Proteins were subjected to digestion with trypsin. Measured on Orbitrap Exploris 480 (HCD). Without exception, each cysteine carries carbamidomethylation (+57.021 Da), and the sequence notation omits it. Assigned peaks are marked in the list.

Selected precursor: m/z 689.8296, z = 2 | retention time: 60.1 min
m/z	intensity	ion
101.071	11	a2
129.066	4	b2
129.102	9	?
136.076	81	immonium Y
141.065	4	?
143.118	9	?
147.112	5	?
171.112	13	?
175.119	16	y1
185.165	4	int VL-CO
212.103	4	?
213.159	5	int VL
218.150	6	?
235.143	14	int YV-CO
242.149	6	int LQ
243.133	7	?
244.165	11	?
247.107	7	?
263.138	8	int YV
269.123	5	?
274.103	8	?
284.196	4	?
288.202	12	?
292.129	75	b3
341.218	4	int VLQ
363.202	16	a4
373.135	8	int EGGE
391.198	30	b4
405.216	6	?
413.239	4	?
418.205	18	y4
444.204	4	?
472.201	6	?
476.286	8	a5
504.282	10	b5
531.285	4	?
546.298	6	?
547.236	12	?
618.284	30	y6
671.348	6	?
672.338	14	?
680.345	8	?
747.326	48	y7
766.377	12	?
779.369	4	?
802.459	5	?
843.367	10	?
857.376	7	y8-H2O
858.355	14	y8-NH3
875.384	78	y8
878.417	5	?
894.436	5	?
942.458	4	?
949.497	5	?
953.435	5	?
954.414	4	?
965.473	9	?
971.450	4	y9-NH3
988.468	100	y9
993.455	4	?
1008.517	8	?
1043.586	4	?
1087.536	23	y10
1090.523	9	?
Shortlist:
#1 GAYVLQEAEGGER: 99%
Error: -5.7 ppm
Intensity explained: 70%
Order not fixed by the main ion series: G1-A2, A8-E9, G10-E12